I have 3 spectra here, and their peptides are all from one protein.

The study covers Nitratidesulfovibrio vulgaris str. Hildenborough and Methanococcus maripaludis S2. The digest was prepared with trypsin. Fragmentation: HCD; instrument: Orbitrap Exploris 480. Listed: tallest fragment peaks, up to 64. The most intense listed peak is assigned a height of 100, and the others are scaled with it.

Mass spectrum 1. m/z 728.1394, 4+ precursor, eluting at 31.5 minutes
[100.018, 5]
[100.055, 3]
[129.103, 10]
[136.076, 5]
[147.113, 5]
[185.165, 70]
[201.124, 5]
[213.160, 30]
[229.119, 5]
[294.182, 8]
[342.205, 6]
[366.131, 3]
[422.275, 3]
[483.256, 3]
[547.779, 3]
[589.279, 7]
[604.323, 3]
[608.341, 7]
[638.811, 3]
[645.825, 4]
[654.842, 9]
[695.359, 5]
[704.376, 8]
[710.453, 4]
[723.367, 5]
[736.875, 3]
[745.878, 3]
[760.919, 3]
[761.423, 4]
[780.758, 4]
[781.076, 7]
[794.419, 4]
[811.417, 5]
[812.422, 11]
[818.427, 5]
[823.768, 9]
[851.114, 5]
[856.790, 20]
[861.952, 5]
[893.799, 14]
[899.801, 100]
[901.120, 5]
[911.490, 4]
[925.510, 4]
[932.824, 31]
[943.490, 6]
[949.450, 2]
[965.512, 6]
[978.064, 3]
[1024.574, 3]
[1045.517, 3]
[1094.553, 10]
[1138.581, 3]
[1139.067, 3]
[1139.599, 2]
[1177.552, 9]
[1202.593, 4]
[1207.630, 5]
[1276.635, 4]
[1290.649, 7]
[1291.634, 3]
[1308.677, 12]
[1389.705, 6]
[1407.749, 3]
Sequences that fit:
  IVEVENRALYSDIVTLENKDGEKFK 99%
Matched peaks: 899.80 y23³⁺; 185.17 a2; 932.82 y24³⁺; 213.16 b2; 856.79 y22³⁺; 1308.68 y11; 1094.55 y9; 129.10 y1-H2O; 823.77 y21³⁺; 654.84 y11²⁺; 294.18 y2; 704.38 y12²⁺; 608.34 y5; 1290.65 y11-H2O; 965.51 y8; 1389.71 b12; 943.49 y16²⁺; 342.21 b3; 136.08 immonium Y; 861.95 y15²⁺; 723.37 y6; 201.12 internal-VT; 818.43 y14²⁺; 229.12 internal-VE; 1207.63 y10; 147.11 y1; 695.36 b12²⁺; 780.76 y20³⁺; 911.49 b8; 761.42 y13²⁺ iso1; 422.28 y3; 760.92 y13²⁺; 1291.63 y11-NH3; 604.32 y10²⁺; 1024.57 b9; 1407.75 y12; 366.13 internal-YSD; 483.26 y8²⁺; 547.78 y9²⁺

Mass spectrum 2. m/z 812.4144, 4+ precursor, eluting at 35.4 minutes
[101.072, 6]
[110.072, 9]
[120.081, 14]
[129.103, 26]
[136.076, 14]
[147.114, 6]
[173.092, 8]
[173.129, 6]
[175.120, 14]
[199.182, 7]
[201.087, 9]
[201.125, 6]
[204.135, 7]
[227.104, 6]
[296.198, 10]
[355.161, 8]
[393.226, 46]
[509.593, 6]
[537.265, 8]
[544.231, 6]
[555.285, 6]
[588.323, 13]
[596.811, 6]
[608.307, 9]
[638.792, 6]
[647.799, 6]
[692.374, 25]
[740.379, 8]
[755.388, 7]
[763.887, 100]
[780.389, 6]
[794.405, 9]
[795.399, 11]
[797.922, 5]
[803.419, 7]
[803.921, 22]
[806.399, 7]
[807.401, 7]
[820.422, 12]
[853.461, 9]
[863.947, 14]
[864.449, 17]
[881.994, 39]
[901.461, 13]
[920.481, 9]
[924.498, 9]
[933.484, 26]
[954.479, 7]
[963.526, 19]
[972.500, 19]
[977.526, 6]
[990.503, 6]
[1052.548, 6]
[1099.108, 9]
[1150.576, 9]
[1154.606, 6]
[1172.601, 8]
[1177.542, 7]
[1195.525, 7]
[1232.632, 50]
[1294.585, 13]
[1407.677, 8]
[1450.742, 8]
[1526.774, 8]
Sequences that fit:
  AEEDVYKTGDSVLISIPEQSIAGHVAFGEGK 99%
Matched peaks: 763.89 y15²⁺; 129.10 y1-H2O; 972.50 y10; 864.45 y17²⁺ iso1; 136.08 immonium Y; 120.08 immonium F; 863.95 y17²⁺; 1294.59 b12; 901.46 y9; 820.42 y16²⁺; 795.40 b15-H2O²⁺; 920.48 y18²⁺; 110.07 immonium H; 201.09 b2; 608.31 y6; 1526.77 y15; 537.27 y5; 1450.74 y28-NH3²⁺; 1172.60 y12; 173.09 a2; 355.16 internal-PEQ; 1407.68 b13; 204.14 y2; 954.48 y10-H2O; 1195.53 b11; 227.10 internal-PE; 544.23 b5; 647.80 b12²⁺; 638.79 b12-H2O²⁺; 509.59 y15³⁺; 173.13 internal-IS-CO; 1154.61 y12-H2O; 201.13 internal-IS; 147.11 y1; 101.07 immonium Q
Further peaks fit a co-eluting peptide: SVSALGRFDLADFAR, charge 2, m/z 812.93; its peaks: 175.12 y1; 393.23 y3; 692.37 y6; 807.40 y7; 933.48 b9; 1232.63 b12

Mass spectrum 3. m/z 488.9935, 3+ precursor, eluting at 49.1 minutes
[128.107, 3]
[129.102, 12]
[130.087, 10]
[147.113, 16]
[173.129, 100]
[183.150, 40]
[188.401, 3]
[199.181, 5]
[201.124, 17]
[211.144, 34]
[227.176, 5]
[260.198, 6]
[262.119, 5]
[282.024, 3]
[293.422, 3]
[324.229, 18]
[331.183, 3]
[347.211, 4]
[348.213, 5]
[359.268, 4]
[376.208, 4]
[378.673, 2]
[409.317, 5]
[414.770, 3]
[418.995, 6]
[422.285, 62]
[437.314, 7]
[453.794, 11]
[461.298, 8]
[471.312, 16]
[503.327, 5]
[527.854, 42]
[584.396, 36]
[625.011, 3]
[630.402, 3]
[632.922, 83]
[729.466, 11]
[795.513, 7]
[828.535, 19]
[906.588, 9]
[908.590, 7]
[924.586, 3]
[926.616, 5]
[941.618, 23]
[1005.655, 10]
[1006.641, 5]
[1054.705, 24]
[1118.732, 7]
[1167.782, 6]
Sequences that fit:
  SLPLLLVVRDVLK 99%
Matched peaks: 173.13 a2; 632.92 y11²⁺; 422.29 y11³⁺; 527.85 y9²⁺; 183.15 internal-LP-CO; 584.40 y10²⁺; 211.14 internal-LP; 1054.71 y9; 941.62 y8; 828.54 y7; 324.23 internal-LPL; 201.12 b2; 147.11 y1; 471.31 y8²⁺; 129.10 y1-H2O; 729.47 y6; 130.09 y1-NH3; 437.31 internal-LPLL; 260.20 y2; 1167.78 y10; 227.18 internal-LL; 199.18 internal-LL-CO; 359.27 y3; 924.59 y8-NH3; 630.40 y5; 414.77 y7²⁺

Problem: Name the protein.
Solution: Small ribosomal subunit protein eS4 (rps4e, P62428, Methanococcus maripaludis).

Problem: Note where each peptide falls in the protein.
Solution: SLPLLLVVRDVLK (42-54), AEEDVYKTGDSVLISIPEQSIAGHVAFGEGK (156-186), IVEVENRALYSDIVTLENKDGEKFK (202-226).

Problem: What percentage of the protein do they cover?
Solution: 69 of 244 residues (28%).